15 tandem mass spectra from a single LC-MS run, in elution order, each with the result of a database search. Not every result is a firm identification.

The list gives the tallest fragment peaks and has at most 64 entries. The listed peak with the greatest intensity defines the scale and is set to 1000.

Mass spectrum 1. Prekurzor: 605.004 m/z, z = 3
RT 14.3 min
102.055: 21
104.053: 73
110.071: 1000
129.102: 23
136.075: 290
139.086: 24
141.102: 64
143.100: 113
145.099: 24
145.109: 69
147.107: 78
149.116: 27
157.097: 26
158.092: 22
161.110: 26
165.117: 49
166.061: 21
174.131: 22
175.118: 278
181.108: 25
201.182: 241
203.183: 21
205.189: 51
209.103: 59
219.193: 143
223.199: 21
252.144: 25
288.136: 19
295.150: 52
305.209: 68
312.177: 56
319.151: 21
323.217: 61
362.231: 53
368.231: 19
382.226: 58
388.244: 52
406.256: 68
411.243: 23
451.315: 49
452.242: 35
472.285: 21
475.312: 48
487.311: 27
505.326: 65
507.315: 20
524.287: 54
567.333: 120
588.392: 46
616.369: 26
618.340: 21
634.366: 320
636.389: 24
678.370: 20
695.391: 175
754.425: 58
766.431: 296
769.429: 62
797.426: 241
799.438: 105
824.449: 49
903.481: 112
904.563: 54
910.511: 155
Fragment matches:
y1 +R	175.118
y2 +H	312.177
y3 +V	411.243
y5 +GV	567.333
y6 +Q	695.391
y7 +A	766.431
y8 +H	903.481
y8^2+	452.242
b1 +[+304.2054]-T	406.256
b2 +V	505.326
b3 +E	634.366
b4 +Y	797.426
b5 +L	910.511
b6^2+ +H	524.287
y1-NH3	158.092
y2-NH3	295.150
y6-NH3	678.370
b2-H2O	487.311
a4	769.429
int. GV-CO	129.102
int. GV	157.097
int. HA-CO	181.108
int. HA	209.103
immonium E	102.055
immonium H	110.071
immonium Y	136.075
whole tag	305.209
Suggested sequence: [+304.2054]-TVEYLHAQGVVHR (99%)
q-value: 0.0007

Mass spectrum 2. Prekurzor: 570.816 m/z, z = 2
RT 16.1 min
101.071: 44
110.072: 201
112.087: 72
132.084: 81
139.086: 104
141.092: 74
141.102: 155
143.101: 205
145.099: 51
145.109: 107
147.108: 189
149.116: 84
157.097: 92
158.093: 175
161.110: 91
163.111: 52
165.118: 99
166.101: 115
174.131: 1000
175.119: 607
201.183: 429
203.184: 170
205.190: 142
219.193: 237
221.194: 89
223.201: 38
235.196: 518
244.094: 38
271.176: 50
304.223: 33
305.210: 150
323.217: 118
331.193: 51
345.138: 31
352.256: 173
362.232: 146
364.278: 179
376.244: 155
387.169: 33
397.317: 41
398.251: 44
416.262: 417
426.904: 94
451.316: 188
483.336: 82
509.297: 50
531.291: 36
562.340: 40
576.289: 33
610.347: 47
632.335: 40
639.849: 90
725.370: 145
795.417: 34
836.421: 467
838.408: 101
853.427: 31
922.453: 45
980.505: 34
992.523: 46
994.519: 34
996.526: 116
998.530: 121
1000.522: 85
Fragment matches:
y1 +R	175.119
y3 +QL	416.262
y4 +D	531.291
y5 +T	632.335
b1 +[+304.2054]-G	362.232
b2 +F	509.297
b3 +T	610.347
b4 +D	725.370
b5 +Q	853.427
y1-NH3	158.093
y2-NH3	271.176
y3-H2O	398.251
b5-NH3	836.421
int. TDQ	345.138
immonium Q	101.071
immonium R-NH3	112.087
whole tag	305.210
Suggested sequence: [+304.2054]-GFTDQLR (99%)
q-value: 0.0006

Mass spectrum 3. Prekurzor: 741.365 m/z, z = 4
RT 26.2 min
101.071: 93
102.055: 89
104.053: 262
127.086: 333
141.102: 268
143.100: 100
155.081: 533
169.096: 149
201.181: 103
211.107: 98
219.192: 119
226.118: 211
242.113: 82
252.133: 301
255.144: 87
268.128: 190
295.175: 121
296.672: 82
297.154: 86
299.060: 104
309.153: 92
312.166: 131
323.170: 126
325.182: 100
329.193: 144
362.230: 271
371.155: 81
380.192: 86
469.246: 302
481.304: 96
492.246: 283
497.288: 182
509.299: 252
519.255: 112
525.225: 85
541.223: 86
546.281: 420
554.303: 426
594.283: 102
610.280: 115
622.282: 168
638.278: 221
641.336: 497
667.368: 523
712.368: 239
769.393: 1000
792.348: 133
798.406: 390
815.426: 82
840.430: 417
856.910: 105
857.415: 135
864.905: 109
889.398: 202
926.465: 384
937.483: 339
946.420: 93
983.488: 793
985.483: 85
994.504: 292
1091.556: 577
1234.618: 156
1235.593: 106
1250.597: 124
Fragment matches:
y3 +GPR	329.193
y5 +PA	497.288
y6 +G	554.303
y7 +S	641.336
y8 +A	712.368
y9 +G	769.393
y10 +A	840.430
y11 +P	937.483
y11^2+	469.246
y12 +G	994.504
y13 +P	1091.556
y13^2+	546.281
y20^2+	864.905
b1 +[+304.2054]-G	362.230
b2 +F	509.299
b4 +TG	667.368
b5 +M	798.406
b6 +Q	926.465
b7 +G	983.488
b10 +PPG	1234.618
y2-NH3	255.144
y3-NH3	312.166
a2	481.304
int. GP-CO	127.086
int. PA-CO	141.102
int. GP	155.081
int. PA	169.096
int. PP[+15.9949]	211.107
int. GPA	226.118
int. GPS	242.113
int. GPP	252.133
int. GPP[+15.9949]	268.128
int. PAGA	297.154
int. GPPG	309.153
int. PGPA	323.170
int. PSGE	371.155
int. QGPP	380.192
int. PPGPP[+15.9949]G	519.255
int. PSGEPG	525.225
int. P[+15.9949]GPSGE	541.223
immonium Q	101.071
immonium E	102.055
immonium M	104.053
Suggested sequence: [+304.2054]-GFTGMQGPPGPP[+15.9949]GPSGEPGPAGASGPAGPR (65%); [+304.2054]-GFTGMQGPP[+15.9949]GPPGPSGEPGPAGASGPAGPR (20%)
The peaks do not settle the modification site.

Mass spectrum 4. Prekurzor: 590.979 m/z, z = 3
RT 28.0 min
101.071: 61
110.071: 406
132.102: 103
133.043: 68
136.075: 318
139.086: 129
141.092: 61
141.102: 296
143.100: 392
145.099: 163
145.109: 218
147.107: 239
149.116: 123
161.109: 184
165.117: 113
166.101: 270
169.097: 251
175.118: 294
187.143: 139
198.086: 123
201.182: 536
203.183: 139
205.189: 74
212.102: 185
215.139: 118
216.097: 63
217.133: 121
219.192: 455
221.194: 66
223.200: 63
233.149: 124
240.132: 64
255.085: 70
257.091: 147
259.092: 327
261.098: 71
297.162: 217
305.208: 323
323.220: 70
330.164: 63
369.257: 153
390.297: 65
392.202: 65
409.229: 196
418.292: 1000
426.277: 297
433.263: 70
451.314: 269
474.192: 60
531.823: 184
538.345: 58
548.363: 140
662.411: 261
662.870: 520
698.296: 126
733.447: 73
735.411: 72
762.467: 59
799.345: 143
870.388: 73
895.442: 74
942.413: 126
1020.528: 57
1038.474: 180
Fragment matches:
y1 +R	175.118
y3 +PH	409.229
y5 +C[+57.0215]E	698.296
y6 +T	799.345
y7 +A	870.388
y9 +PA	1038.474
b1 +[+304.2054]-L	418.292
b3 +PF	662.411
b4 +A	733.447
y3-NH3	392.202
a1	390.297
int. APA	240.132
immonium H	110.071
immonium C(cam)	133.043
whole tag	305.208
Suggested sequence: [+304.2054]-LPFAPAATC[+57.0215]EPHR (99%)
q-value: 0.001

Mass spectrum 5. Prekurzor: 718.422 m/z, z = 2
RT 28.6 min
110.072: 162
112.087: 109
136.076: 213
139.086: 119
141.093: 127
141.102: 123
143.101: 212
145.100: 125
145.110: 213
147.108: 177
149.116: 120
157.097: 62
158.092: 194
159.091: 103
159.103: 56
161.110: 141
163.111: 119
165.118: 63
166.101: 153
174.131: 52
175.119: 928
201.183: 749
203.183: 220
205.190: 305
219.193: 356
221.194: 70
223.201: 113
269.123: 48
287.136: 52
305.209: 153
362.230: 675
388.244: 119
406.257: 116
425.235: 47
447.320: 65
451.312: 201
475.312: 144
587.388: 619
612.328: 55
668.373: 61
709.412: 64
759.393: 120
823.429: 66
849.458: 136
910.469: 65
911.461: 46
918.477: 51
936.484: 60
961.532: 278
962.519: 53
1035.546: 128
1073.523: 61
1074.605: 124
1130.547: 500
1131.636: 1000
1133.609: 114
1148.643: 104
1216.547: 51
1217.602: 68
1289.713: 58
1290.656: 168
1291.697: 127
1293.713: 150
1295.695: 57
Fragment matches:
y1 +R	175.119
y5	587.388
y9	961.532
y10 +L	1074.605
b1 +[+304.2054]-G	362.230
b2 +L	475.312
b6	849.458
b7 +S	936.484
b8 +V	1035.546
b9 +L	1148.643
y1-NH3	158.092
b7-H2O	918.477
a2	447.320
prec-H2O^2+	709.412
immonium R-NH3	112.087
whole tag	305.209
Suggested sequence: [+304.2054]-GLGTTDSVLIR (99%)
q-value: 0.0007
Probably co-isolated: [+304.2054]-GYSFVTTAER (2+, m/z 717.88): b3 612.328, b4 759.393, y7 823.429, y9 1073.523

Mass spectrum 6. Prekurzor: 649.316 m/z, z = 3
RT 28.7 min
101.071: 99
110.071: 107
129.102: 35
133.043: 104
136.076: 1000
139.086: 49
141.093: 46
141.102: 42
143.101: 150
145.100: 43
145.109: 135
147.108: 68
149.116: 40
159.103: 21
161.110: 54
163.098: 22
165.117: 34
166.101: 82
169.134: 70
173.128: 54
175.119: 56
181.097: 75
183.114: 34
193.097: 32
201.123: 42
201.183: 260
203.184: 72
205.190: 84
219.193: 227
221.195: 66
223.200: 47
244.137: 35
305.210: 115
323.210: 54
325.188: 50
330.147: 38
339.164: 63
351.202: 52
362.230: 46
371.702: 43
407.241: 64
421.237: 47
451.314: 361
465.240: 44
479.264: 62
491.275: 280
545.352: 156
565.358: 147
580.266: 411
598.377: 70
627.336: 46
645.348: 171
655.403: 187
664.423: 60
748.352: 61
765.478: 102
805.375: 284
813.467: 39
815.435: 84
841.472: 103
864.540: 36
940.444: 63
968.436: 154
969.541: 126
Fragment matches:
y1 +K[+304.2054]	451.314
y2 +F	598.377
y3 +G	655.403
y4 +C[+57.0215]	815.435
b1 +[+304.2054]-C[+57.0215]	465.240
b2 +D	580.266
b4 +PA	748.352
b5 +G	805.375
b6 +Y	968.436
a6	940.444
immonium C(cam)	133.043
immonium Y	136.076
whole tag	305.210
Suggested sequence: [+304.2054]-C[+57.0215]DPAGYYC[+57.0215]GFK[+304.2054] (99%)
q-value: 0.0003

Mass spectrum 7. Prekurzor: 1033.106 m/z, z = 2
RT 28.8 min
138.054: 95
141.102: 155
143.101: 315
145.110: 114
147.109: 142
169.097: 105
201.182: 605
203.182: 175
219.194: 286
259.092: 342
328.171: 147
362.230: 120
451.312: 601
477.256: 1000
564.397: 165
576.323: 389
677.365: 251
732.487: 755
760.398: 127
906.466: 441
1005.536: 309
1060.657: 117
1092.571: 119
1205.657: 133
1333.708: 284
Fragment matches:
y1 +K[+304.2054]	451.312
y2 +L	564.397
y4 +PA	732.487
y7 +SLQ	1060.657
b1 +[+304.2054]-G	362.230
b2 +D	477.256
b3 +V	576.323
b4 +T	677.365
b6 +TQ	906.466
b7 +V	1005.536
b8 +S	1092.571
b9 +L	1205.657
b10 +Q	1333.708
b5-H2O	760.398
Suggested sequence: [+304.2054]-GDVTTQVSLQPALK[+304.2054] (99%)
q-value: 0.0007

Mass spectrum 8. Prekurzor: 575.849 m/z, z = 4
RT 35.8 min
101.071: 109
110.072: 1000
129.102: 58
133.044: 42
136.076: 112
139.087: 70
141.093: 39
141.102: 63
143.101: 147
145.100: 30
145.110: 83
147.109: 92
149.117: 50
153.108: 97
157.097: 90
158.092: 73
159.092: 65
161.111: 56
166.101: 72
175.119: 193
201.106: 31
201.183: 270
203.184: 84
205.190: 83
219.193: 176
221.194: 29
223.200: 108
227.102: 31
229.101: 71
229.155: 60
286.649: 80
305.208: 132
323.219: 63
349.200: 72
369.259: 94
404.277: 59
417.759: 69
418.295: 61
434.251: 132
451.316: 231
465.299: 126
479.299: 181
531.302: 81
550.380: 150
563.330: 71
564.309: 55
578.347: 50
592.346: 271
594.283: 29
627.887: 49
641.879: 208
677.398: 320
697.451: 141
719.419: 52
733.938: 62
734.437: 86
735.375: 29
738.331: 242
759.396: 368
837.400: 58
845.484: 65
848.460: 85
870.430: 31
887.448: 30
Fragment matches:
y1 +K[+304.2054]	451.316
y2 +V	550.380
y3 +F	697.451
y4^2+ +H	417.759
b1^2+ +[+304.2054]-K[+304.2054]	369.259
b3^2+ +GY	479.299
b5^2+ +PE	592.346
b6^2+ +V	641.879
b7^2+ +A	677.398
b8^2+ +L	733.938
immonium H	110.072
immonium Y	136.076
whole tag	305.208
b8^2+ isotope	734.437
Suggested sequence: [+304.2054]-K[+304.2054]GYPEVALHFVK[+304.2054] (99%)
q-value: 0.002

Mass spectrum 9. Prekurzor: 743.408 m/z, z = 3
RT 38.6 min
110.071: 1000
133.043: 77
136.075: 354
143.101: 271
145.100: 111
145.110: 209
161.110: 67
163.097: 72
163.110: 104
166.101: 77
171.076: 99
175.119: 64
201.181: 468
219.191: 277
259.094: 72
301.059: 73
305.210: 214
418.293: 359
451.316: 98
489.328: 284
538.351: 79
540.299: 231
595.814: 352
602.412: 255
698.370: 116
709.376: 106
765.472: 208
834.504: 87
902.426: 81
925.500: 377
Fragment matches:
y1 +K[+304.2054]	451.316
y2 +S	538.351
y3 +C[+57.0215]	698.370
b1 +[+304.2054]-I	418.293
b2 +A	489.328
b3 +L	602.412
b4 +Y	765.472
b5 +C[+57.0215]	925.500
b7^2+ +HQ	595.814
b9^2+ +LN	709.376
immonium H	110.071
immonium C(cam)	133.043
immonium Y	136.075
whole tag	305.210
Suggested sequence: [+304.2054]-IALYC[+57.0215]HQLNIC[+57.0215]SK[+304.2054] (99%)
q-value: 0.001

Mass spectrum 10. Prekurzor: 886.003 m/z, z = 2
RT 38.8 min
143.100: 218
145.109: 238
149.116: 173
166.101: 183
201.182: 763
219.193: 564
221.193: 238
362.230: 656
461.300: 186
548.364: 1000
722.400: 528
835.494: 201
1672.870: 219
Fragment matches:
y2 +PK[+304.2054]	548.364
b1 +[+304.2054]-G	362.230
b2 +V	461.300
b4 +FN	722.400
b5 +I	835.494
Suggested sequence: [+304.2054]-GVFNIQMEPK[+304.2054] (99%)
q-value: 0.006

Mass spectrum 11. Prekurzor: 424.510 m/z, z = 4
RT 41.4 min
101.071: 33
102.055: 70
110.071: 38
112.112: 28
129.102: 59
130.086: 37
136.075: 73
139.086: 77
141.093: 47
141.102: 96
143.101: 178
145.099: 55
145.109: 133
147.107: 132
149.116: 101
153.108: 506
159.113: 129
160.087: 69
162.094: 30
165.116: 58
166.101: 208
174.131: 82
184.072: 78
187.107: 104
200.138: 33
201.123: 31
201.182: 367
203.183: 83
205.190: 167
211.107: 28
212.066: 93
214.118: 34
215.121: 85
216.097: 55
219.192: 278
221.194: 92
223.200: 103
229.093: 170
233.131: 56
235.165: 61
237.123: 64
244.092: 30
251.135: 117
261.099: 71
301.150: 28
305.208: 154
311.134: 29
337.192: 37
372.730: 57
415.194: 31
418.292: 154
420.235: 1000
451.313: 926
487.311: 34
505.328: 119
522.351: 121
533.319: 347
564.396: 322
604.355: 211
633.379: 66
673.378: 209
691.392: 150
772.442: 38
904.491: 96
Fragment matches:
y1 +K[+304.2054]	451.313
y2 +L	564.396
b1 +[+304.2054]-D	420.235
b2 +L	533.319
b3 +A	604.355
b4 +S	691.392
b6 +VN	904.491
b4-H2O	673.378
b5-H2O	772.442
a2	505.328
int. SVN	301.150
whole tag	305.208
Suggested sequence: [+304.2054]-DLASVNNLLK[+304.2054] (99%)
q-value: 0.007

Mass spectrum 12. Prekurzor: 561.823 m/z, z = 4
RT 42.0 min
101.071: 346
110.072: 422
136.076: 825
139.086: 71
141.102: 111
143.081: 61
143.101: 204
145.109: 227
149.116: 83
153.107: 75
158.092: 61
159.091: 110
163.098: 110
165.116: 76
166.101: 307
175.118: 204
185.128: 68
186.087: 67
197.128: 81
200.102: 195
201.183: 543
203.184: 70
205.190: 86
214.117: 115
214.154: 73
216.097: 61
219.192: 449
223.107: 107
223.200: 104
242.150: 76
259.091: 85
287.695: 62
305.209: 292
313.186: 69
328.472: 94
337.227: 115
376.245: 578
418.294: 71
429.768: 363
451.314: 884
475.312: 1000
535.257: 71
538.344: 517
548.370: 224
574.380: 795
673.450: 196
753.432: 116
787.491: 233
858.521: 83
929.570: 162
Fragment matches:
y1 +K[+304.2054]	451.314
y2 +S	538.344
y4 +SQ	753.432
b1 +[+304.2054]-A	376.245
b2 +V	475.312
b3 +V	574.380
b4 +V	673.450
b5 +N	787.491
b6 +A	858.521
b7 +A	929.570
int. AA	143.081
int. NA-CO	158.092
int. LA	185.128
int. NA	186.087
int. AQ	200.102
int. VN	214.117
int. SQ	216.097
int. VVN	313.186
immonium Q	101.071
immonium Y	136.076
whole tag	305.209
Suggested sequence: [+304.2054]-AVVVNAAQLASYSQSK[+304.2054] (99%)
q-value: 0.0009

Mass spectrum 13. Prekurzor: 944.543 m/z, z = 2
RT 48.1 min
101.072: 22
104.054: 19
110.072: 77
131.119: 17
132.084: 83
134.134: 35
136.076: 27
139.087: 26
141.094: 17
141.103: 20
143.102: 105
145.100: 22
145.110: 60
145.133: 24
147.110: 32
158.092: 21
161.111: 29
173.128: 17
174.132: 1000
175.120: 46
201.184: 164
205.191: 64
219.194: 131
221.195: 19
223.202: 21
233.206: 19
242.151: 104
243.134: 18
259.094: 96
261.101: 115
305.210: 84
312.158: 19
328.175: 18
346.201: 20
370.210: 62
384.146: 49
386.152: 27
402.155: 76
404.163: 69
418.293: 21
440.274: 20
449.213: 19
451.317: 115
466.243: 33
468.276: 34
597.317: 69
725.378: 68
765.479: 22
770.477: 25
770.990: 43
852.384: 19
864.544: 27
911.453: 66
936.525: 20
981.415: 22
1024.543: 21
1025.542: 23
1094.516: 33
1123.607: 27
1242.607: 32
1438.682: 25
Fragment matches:
y1 +K[+304.2054]	451.317
y4 +SVQ	765.479
y5 +V	864.544
b1 +[+304.2054]-Y	468.276
b2 +E	597.317
b3 +Q	725.378
b4 +W	911.453
b5 +I	1024.543
b6 +V	1123.607
immonium Q	101.072
immonium Y	136.076
whole tag	305.210
b5 isotope	1025.542
Suggested sequence: [+304.2054]-YEQWIVSVQK[+304.2054] (90%)
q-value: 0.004

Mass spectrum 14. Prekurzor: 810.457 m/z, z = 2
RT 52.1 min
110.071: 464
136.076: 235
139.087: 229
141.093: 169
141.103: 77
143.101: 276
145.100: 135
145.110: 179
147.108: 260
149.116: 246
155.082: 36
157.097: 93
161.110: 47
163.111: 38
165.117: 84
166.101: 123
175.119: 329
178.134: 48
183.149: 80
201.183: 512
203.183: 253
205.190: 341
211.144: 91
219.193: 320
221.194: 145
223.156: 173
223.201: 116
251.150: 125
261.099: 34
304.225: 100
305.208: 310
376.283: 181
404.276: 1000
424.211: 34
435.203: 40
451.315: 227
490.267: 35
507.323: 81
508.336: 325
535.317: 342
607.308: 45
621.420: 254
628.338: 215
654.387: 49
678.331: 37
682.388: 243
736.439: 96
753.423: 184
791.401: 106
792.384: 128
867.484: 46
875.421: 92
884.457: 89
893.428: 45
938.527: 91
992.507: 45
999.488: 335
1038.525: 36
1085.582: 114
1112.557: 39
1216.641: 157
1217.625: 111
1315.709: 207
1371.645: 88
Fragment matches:
y1 +K[+304.2054]	451.315
y2 +G	508.336
y3 +I	621.420
y4 +D	736.439
y5 +M	867.484
y6 +A	938.527
y7 +F	1085.582
y8 +M	1216.641
b1 +[+304.2054]-V	404.276
b2 +M	535.317
b3 +F	682.388
b4 +A	753.423
b5 +M	884.457
b6 +D	999.488
b7 +I	1112.557
a1	376.283
a2	507.323
a3	654.387
whole tag	305.208
Suggested sequence: [+304.2054]-VMFAMDIGK[+304.2054] (99%)
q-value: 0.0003

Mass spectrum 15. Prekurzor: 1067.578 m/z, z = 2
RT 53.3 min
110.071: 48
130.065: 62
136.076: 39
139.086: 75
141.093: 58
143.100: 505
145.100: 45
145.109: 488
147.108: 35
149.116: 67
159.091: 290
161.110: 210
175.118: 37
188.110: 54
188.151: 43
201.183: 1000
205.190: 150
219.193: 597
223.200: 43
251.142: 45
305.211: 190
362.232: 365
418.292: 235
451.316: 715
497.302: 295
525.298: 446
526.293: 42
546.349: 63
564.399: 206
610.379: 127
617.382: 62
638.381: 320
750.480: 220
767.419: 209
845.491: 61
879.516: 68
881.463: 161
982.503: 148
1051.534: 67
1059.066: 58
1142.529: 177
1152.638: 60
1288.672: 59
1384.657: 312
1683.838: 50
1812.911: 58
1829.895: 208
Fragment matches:
y1 +K[+304.2054]	451.316
y2 +L	564.399
y3 +W	750.480
y4 +E	879.516
y6 +C[+57.0215]I	1152.638
b1 +[+304.2054]-G	362.232
b2 +Y	525.298
b3 +L	638.381
b4 +E	767.419
b5 +N	881.463
b6 +T	982.503
b7 +C[+57.0215]	1142.529
b9 +IE	1384.657
b11 +WL	1683.838
a2	497.302
a3	610.379
prec-NH3^2+	1059.066
immonium Y	136.076
immonium W	159.091
whole tag	305.211
Suggested sequence: [+304.2054]-GYLENTC[+57.0215]IEWLK[+304.2054] (99%)
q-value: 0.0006

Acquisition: For digestion, trypsin was used. Tandem mass spectra were obtained on Q Exactive.